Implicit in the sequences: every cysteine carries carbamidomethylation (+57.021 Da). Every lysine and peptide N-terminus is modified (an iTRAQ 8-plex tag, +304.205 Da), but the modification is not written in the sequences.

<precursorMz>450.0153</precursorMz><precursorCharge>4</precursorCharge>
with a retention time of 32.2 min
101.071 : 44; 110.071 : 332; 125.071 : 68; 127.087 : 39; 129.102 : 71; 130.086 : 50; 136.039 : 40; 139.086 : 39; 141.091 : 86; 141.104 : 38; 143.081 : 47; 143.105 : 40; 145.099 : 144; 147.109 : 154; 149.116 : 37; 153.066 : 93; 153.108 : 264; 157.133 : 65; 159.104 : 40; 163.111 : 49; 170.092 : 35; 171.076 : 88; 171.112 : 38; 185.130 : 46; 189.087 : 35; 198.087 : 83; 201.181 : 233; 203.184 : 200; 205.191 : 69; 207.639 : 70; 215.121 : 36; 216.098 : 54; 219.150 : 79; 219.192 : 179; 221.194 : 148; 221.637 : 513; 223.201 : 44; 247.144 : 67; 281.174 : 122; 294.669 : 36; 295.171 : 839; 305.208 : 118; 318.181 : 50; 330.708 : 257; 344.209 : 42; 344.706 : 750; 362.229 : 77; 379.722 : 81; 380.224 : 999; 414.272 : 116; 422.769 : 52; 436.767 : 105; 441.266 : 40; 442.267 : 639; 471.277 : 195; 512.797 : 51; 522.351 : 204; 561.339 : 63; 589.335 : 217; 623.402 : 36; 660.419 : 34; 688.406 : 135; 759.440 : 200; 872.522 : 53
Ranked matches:
* HFVALSTNTAK | 0.99
Intensity explained: 64% | Bonds covered: 7 of 10 | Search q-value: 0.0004 | Observed mass: 1796.032 Da | Order taken from the database: S6-N8, A10-K11
Peak assignments:
- imm. H, 110.071
- internal-ST-H2O, 171.076
- internal-VA, 171.112
- internal-ST, 189.087
- internal-TN-H2O, 198.087
- internal-TN, 216.098
- b1++, 221.637
- internal-FV, 247.144
- b2++, 295.171
- cleaved tag, 305.208
- internal-FVA, 318.181
- b3++, 344.706
- b4++, 380.224
- a1, 414.272
- b5++, 436.767
- b1, 442.267
- b6-H2O++, 471.277
- y2, 522.351
- a2, 561.339
- b2, 589.335
- y3, 623.402
- b3, 688.406
- b4, 759.440
- b5, 872.522

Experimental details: organism=Capra hircus. Conditions of this sample: strain: Anhui white goat; material: ovary; itraq mix: prepubertal and pubertal ovaries. The enzyme used for digestion was trypsin. The instrument used was Q Exactive HF.